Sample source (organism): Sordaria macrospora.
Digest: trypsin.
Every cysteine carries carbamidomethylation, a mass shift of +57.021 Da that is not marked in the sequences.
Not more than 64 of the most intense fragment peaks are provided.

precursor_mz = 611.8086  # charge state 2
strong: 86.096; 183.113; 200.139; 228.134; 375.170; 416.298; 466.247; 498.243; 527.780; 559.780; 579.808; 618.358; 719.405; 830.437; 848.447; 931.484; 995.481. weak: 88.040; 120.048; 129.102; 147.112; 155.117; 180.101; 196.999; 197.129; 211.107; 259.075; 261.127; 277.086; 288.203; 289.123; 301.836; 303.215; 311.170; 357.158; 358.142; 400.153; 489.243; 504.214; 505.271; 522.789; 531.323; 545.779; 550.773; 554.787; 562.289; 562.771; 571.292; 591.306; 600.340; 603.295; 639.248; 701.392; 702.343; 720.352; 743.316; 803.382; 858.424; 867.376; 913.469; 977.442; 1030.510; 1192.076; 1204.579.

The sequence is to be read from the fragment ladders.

The precursor ion at m/z 611.8086 carries charge 2+, so its neutral mass is 1221.603 Da.

Stepping through the y ions from the C-terminus, beginning from water plus a proton (19.018):
y1 147.112: +128.094 = K
y2 303.215: +156.103 = R
y3 416.298: +113.083 = L/I
y4 531.323: +115.025 = D
y5 618.358: +87.035 = S
y6 719.405: +101.047 = T
y7 848.447: +129.042 = E
y8 995.481: +147.034 = M(+15.99)
The last y ion falls 227.13 short of MH+, which corresponds to a gap that could be A + R, or L/I + N, or Q + V

The b ions, taken from the N-terminus, build up from a proton (1.007):
b2 228.134: +227.127 = a gap that could be A + R, or L/I + N, or Q + V
b3 375.170: +147.036 = M(+15.99)
b4 504.214: +129.044 = E

Combined: {227.127}M[Oxidation]ETSDLRK. These steps give only the mass of each gap. Each L may be isoleucine.

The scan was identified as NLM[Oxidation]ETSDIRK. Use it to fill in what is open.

227.127 Da is NL, whose residues add up to 227.127.
Its calculated mass is 1221.602 Da, and the precursor gives 1221.603.

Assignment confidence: confident, 99%
Annotated peaks:
200.14 a2
848.45 y7
416.30 y3
995.48 y8
931.48 y8-CH4SO
719.41 y6
579.81 precursor-CH4SO 2+
228.13 b2
498.24 y8 2+
618.36 y5
375.17 b3
86.10 Imm-L/I
830.44 y7-H2O
466.25 y8-CH4SO 2+
554.79 y9 2+
311.17 b3-CH4SO
277.09 int. M[Oxidation]E
303.22 y2
129.10 y1-H2O
701.39 y6-H2O
531.32 y4
358.14 b3-NH3
357.16 b3-H2O
603.30 precursor-NH3 2+
147.11 y1
600.34 y5-H2O
522.79 y9-CH4SO 2+
504.21 b4
489.24 y8-H2O 2+
743.32 b7-CH4SO
261.13 int. LM[Oxidation]
545.78 y9-H2O 2+
88.04 Imm-D
259.08 int. M[Oxidation]E-H2O
211.11 b2-NH3